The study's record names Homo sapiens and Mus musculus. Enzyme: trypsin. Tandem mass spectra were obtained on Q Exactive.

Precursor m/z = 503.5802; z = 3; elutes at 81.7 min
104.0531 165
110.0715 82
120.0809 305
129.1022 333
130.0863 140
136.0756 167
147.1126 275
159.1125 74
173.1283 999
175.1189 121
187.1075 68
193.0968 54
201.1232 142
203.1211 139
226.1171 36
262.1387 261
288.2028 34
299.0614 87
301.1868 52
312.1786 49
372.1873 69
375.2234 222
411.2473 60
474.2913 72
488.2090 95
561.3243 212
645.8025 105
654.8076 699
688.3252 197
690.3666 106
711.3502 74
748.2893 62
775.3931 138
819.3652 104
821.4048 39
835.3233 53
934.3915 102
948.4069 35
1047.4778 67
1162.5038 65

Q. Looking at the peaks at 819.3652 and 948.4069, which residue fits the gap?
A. The distance between the peaks is 129.0417, which fits the residue mass of glutamate (E), 129.0426.

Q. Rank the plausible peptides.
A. SLSREDMESVLDK (confident)

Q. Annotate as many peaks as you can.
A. 147.11: y1 +K, 262.14: y2 +D, 375.22: y3 +L, 474.29: y4 +V, 561.32: y5 +S, 690.37: y6 +E, 821.40: y7 +M, 654.81: y11++, 711.35: y12++ +L, 201.12: b2 +SL, 688.33: b6, 819.37: b7 +M, 948.41: b8 +E, 129.10: y1-H2O, 130.09: y1-NH3, 645.80: y11-H2O++, 173.13: a2, 159.11: int(SV-CO), 187.11: int(SV), 488.21: int(SRED), 104.05: imm(M)

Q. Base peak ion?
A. The peak at m/z 173.1283 is a2: the first 2 residues (SL), charge 1+, minus CO.

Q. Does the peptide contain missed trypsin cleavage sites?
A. Count: 1. Location: after R4.

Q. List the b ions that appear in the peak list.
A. b2, b6, b7 and b8.

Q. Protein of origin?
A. Signal recognition particle receptor subunit alpha (SRPRA, P08240, Homo sapiens), residues 332 to 344 (shared; other genes: 1).